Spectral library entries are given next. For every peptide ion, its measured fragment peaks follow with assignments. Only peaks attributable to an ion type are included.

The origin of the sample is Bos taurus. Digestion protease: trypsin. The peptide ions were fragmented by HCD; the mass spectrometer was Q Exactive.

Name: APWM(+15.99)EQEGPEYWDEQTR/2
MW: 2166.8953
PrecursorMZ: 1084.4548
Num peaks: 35
141.102 12 a2
159.091 17 imm(W)
169.097 14 b2
175.119 12 y1
276.167 11 y2
284.141 6 int(PW)
355.175 19 b3
404.226 8 y3
431.173 13 int(PWM(+15.99))
502.213 16 b4
533.264 25 y4
560.218 9 int(PWM(+15.99)E)
631.259 15 b5
648.291 34 y5
688.273 7 int(PWM(+15.99)EQ)
759.314 14 b6
817.323 7 int(PWM(+15.99)EQE)
824.354 7 b7-CH4SO
834.373 30 y6
870.346 7 b7-H2O
888.355 18 b7
945.376 9 b8
997.444 23 y7
1000.415 6 y15++
1048.940 10 y16++
1052.456 28 parent-CH4SO++
1052.961 41 parent-CH4SO++ M+1
1075.445 16 parent-H2O++
1223.529 40 y9
1280.559 100 y10
1409.599 37 y11
1520.621 13 b12
1537.658 19 y12
1666.703 24 y13
1813.722 10 y14
Est. probability: 0.85
Close rivals: APWM(+15.99)EQEGPEYWDQETR (0.10)

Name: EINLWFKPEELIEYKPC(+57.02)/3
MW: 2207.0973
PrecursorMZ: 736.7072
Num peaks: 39
159.092 13 imm(W)
179.048 9 y1
200.140 12 int(IN-CO)
215.139 57 a2
225.123 16 b2-H2O
227.103 6 int(PE)
228.134 11 int(IN)
243.133 22 b2
276.101 100 y2
276.171 12 int(FK)
292.166 14 int(YK)
306.159 8 int(WF-CO)
334.155 6 int(WF)
339.167 46 b3-H2O
356.145 9 int(PEE)
357.177 29 b3
404.196 18 y3
414.213 11 int(NLW)
452.251 16 b4-H2O
470.263 8 b4
567.258 24 y4
582.312 5 int(PEELI)
638.329 14 b5-H2O
639.317 11 y10++
656.341 6 b5
678.287 8 y5-H2O
696.302 37 y5
703.359 12 y11++
776.890 8 y12++
777.395 8 y12++ M+1
809.385 19 y6
869.932 14 y13++
870.430 19 y13++ M+1
983.494 6 y15++
983.997 12 y15++ M+1
1157.611 6 b9
1277.615 25 y10
1286.648 6 b10
1399.740 7 b11
Est. probability: 0.99

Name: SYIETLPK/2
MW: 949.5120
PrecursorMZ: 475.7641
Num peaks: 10
147.112 17 y1
223.107 100 a2
226.154 7 y2-H2O
244.166 46 y2
251.102 20 b2
357.248 9 y3
458.297 10 y4
569.325 5 y5-H2O
587.339 20 y5
700.424 45 y6
Est. probability: 0.99

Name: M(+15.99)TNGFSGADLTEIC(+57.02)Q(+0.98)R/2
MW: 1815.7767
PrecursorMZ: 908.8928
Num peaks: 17
175.119 16 y1
185.091 7 b2-CH4SO
221.094 9 a2
249.090 37 b2
420.154 11 b4
464.190 46 y3
577.276 29 y4
706.316 19 y5
807.367 32 y6
920.447 27 y7
1035.480 42 y8
1106.517 14 y9
1163.533 59 y10
1250.570 100 y11
1397.626 20 y12
1454.664 23 y13
1568.688 17 y14
Est. probability: 0.99

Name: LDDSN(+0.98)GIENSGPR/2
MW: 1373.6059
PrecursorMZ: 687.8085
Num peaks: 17
158.093 12 y1-NH3
201.123 21 a2
229.118 38 b2
300.153 29 int(GIE)
329.194 14 y3
344.144 32 b3
416.222 12 y4
530.268 31 y5
659.308 100 y6
716.301 11 b7
772.400 18 y7
829.416 82 y8
845.339 16 b8
944.442 45 y9
1031.470 35 y10
1146.499 39 y11
1261.543 19 y12
Est. probability: 0.99